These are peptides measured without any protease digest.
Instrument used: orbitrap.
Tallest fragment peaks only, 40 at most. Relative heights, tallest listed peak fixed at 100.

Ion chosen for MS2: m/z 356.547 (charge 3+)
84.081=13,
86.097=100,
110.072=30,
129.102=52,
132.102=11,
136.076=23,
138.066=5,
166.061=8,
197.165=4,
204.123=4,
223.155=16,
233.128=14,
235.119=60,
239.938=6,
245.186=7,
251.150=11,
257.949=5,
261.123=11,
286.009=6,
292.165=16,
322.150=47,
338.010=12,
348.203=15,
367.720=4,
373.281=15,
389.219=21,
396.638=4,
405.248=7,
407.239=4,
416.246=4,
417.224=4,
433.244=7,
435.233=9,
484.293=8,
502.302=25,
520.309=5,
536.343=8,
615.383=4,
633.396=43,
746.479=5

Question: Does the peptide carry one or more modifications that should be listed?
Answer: No, none to report.

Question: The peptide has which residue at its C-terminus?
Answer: L/I, leucine or isoleucine.

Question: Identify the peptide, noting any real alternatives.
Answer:
* SPHIPYKLL, probability 99%

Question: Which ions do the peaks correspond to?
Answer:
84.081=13 immonium K-NH3,
86.097=100 immonium L/I,
110.072=30 immonium H,
129.102=52 none,
132.102=11 y1,
136.076=23 immonium Y,
138.066=5 none,
166.061=8 none,
197.165=4 none,
204.123=4 none,
223.155=16 internal-HI-CO,
233.128=14 internal-PY-CO,
235.119=60 internal-PH,
239.938=6 none,
245.186=7 y2,
251.150=11 internal-HI,
257.949=5 none,
261.123=11 internal-PY,
286.009=6 none,
292.165=16 internal-YK,
322.150=47 b3,
338.010=12 none,
348.203=15 internal-PHI,
367.720=4 none,
373.281=15 y3,
389.219=21 internal-PYK,
396.638=4 none,
405.248=7 internal-YKL,
407.239=4 a4,
416.246=4 none,
417.224=4 b4-H2O,
433.244=7 none,
435.233=9 b4,
484.293=8 none,
502.302=25 internal-IPYK,
520.309=5 none,
536.343=8 y4,
615.383=4 none,
633.396=43 y5,
746.479=5 y6

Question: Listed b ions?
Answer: b3 and b4.

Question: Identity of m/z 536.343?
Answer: The identity of the m/z 536.343 peak is y4: the last 4 residues (YKLL), charge 1+.

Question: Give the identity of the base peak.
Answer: The m/z 86.097 peak is immonium L/I, meaning the immonium ion of leucine or isoleucine.

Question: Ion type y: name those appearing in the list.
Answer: y1, y2, y3, y4, y5 and y6.